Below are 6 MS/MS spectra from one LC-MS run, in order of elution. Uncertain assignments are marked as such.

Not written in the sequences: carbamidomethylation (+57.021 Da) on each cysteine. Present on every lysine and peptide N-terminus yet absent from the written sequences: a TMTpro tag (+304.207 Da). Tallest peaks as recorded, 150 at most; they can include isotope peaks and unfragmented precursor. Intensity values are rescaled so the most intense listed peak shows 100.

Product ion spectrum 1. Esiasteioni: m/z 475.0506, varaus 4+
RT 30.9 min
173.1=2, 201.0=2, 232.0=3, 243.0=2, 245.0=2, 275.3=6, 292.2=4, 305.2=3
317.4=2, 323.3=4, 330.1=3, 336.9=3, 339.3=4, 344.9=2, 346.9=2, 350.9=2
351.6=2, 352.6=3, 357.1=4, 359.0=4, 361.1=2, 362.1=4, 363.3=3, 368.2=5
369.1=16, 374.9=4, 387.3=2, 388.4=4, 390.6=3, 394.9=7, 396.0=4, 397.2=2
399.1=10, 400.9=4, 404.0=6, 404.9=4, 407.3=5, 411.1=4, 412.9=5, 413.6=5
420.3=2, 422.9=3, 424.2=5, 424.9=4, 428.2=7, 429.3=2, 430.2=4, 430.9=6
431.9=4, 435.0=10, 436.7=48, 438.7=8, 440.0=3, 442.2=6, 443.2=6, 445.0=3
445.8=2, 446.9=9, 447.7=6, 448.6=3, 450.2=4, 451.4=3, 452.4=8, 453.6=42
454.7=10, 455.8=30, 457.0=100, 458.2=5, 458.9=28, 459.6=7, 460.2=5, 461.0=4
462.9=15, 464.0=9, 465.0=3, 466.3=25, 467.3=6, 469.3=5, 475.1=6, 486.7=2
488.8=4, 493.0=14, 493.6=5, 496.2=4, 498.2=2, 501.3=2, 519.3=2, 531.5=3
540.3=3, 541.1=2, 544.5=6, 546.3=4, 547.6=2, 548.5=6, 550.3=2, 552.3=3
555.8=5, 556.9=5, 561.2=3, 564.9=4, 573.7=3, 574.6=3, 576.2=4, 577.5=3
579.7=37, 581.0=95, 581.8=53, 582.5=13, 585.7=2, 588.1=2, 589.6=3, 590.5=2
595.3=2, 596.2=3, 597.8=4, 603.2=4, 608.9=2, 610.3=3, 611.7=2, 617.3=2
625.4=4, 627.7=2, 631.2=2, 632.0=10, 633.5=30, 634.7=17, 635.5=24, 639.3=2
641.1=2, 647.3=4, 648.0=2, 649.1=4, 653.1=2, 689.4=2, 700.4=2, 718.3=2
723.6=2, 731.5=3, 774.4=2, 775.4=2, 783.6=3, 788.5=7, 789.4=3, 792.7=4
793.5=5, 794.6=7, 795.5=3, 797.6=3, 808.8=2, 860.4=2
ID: unassigned

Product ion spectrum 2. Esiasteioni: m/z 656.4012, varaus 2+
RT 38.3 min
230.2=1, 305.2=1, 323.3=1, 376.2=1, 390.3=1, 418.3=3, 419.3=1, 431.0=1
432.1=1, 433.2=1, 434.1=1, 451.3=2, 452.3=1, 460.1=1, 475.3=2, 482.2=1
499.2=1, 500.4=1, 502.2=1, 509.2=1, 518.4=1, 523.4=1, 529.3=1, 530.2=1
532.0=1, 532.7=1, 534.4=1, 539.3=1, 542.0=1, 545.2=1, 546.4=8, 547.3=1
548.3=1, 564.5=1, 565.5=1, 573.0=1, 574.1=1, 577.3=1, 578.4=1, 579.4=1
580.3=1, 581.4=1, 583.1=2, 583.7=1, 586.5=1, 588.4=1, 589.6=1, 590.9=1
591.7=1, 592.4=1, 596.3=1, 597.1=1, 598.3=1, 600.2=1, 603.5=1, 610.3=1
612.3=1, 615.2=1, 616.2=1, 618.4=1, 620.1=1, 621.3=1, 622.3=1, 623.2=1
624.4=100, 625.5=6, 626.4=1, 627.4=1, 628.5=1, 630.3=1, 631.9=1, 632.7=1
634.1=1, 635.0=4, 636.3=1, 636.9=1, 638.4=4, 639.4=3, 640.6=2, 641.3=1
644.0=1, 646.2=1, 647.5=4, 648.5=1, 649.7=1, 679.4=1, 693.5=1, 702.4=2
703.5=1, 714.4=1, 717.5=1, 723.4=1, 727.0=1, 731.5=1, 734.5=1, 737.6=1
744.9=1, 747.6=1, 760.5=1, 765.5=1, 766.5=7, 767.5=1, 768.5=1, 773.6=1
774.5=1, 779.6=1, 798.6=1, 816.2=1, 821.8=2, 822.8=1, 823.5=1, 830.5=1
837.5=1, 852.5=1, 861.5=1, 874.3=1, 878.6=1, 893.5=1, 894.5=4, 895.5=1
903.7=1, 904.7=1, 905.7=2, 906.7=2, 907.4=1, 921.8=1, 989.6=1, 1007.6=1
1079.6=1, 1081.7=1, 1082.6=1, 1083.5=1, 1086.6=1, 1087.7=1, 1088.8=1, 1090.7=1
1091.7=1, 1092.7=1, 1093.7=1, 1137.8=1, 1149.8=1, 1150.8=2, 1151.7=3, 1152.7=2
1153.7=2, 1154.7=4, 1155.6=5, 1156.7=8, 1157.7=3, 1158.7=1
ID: LGAPAM(ox)K
Conf.: favoured, 65%
Competing matches: anything else - outside chance, 35%
What each peak is: [(418.3, "b1"), (419.3, "b1 iso1"), (451.3, "y1"), (452.3, "y1 iso1"), (546.4, "b3"), (547.3, "b3 iso1"), (647.5, "precursor-H2O^2+"), (766.5, "y4"), (767.5, "y4 iso1"), (894.5, "y6"), (895.5, "y6 iso1")]

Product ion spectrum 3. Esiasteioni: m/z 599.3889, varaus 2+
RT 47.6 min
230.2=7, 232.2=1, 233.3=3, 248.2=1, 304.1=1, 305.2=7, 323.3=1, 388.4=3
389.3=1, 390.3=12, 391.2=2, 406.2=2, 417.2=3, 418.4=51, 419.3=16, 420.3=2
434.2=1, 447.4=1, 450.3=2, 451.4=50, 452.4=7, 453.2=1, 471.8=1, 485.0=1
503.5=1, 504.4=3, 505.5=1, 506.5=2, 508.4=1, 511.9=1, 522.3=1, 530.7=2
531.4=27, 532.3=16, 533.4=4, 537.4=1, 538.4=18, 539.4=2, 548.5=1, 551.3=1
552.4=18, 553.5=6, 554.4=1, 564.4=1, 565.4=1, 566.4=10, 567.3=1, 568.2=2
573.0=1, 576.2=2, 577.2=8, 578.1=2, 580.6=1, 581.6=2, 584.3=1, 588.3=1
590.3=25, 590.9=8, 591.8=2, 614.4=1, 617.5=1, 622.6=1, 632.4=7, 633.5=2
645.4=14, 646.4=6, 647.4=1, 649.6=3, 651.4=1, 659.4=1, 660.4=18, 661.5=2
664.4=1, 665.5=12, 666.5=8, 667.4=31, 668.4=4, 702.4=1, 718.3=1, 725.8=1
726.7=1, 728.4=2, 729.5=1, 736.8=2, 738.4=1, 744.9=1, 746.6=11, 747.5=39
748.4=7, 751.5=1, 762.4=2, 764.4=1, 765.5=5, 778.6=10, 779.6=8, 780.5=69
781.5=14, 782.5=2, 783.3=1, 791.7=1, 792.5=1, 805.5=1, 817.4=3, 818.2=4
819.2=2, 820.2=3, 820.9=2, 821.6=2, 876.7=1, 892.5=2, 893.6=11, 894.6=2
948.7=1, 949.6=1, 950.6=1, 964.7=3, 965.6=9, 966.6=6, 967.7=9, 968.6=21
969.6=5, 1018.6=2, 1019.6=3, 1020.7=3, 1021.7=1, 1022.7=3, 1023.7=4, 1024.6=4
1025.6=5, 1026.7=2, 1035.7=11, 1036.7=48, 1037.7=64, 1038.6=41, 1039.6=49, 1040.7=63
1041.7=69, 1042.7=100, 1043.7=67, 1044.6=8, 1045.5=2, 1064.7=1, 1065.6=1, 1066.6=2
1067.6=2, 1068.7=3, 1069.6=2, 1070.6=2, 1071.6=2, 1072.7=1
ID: no reliable match

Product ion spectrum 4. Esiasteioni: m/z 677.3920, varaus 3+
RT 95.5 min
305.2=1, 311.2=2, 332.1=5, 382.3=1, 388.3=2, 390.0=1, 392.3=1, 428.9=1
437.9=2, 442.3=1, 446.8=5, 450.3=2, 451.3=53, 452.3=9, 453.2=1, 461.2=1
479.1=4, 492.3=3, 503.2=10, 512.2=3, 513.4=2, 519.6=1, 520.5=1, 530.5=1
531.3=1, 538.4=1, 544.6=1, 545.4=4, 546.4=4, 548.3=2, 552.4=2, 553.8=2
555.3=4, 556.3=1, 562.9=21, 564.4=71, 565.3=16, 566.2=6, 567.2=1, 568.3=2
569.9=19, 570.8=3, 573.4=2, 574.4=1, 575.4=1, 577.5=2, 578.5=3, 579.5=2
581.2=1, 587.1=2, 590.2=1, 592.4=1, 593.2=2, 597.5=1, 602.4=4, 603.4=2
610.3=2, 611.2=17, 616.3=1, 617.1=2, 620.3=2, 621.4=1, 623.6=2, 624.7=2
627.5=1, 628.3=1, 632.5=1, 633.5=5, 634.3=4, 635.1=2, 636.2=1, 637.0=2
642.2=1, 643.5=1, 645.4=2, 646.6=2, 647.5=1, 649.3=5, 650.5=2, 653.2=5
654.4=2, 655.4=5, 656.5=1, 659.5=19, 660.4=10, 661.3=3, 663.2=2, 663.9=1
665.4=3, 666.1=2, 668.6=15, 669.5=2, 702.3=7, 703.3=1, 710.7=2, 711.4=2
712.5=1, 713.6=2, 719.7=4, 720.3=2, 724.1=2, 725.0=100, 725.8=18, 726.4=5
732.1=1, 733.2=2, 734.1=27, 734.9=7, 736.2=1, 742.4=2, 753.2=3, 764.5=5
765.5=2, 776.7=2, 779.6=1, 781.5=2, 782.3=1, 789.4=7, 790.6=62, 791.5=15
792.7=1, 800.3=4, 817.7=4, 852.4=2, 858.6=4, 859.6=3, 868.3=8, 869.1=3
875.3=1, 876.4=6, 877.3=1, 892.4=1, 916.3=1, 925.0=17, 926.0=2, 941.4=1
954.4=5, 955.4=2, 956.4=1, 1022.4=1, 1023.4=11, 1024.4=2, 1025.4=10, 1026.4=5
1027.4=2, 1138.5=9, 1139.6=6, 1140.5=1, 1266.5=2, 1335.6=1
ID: unassigned

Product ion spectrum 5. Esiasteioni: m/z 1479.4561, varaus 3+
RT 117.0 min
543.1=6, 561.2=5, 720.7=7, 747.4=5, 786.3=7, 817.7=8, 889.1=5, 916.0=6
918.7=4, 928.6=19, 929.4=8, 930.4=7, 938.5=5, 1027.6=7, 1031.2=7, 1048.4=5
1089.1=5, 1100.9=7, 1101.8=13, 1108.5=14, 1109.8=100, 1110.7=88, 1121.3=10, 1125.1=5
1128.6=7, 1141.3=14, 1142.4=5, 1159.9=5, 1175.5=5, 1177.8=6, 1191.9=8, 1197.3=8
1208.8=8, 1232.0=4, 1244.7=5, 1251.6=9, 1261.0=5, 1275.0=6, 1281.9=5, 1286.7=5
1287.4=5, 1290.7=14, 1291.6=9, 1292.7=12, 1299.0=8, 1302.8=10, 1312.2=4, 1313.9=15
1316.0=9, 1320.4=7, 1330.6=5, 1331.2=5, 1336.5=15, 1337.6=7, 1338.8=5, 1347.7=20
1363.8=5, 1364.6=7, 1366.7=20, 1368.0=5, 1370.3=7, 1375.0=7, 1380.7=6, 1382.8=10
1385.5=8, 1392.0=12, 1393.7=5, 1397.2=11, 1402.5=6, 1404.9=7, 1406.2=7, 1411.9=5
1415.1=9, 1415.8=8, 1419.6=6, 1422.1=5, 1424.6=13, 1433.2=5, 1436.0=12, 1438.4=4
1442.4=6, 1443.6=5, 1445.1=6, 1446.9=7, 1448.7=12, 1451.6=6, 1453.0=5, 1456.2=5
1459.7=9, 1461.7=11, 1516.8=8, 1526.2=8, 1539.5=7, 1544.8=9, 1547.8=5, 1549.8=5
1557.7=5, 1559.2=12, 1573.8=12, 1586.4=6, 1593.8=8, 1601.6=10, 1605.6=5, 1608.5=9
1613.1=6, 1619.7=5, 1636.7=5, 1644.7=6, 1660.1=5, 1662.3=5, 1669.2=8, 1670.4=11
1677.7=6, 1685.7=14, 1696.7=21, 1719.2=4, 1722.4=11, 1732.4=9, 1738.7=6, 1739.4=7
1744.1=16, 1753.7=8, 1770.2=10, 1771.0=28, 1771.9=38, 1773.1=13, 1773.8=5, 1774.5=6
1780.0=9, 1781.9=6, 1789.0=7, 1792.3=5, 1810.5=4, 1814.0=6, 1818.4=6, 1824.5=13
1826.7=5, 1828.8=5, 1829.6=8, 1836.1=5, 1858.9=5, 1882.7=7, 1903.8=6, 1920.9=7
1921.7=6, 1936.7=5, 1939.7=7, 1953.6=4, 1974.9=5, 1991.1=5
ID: no peptide assigned

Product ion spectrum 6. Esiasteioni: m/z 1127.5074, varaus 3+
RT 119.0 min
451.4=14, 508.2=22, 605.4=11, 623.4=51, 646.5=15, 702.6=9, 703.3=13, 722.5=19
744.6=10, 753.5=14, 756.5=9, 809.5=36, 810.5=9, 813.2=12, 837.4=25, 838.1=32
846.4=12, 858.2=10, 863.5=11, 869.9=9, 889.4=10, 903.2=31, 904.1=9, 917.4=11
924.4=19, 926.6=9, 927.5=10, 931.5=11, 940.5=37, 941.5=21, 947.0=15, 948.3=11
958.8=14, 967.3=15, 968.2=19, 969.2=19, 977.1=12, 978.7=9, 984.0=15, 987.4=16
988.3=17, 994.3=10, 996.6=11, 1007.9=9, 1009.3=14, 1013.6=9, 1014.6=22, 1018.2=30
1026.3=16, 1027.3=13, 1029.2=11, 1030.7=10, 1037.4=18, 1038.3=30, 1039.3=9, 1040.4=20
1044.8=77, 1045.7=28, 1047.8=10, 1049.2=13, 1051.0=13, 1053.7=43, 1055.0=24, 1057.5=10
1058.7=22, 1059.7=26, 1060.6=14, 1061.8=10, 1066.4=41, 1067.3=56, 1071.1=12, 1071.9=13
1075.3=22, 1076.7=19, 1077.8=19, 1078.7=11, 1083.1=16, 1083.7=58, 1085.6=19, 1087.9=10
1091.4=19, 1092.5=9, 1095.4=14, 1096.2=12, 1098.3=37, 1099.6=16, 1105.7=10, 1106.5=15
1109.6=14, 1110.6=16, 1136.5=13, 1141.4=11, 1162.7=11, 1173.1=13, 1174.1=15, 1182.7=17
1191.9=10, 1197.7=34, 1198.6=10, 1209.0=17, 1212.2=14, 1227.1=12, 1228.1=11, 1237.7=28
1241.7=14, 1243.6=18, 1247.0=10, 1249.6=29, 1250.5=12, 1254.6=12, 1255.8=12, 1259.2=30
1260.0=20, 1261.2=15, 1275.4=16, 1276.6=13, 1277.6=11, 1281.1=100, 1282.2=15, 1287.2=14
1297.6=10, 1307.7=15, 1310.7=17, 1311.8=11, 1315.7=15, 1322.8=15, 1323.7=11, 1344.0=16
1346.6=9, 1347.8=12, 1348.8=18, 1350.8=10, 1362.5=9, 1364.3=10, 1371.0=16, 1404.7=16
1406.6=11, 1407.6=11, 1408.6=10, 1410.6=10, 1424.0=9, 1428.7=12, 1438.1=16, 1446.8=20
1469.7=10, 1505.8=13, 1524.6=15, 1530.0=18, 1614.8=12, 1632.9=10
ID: unidentified

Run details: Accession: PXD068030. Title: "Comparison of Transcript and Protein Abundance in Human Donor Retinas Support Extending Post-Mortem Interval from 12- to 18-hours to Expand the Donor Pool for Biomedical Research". Material from Homo sapiens was analysed. Recorded for this sample: material: retina (macular punch inferior to fovea); mixed in multiplex: post-mortem interval 12 h and 18 h, 7 donors; fraction: high pH fraction 31% acetonitrile. Protease for the digest: trypsin. The mass spectrometer used was Orbitrap Eclipse, with CID as the fragmentation method. Fragments were measured at unit resolution, so match them within 0.5 m/z.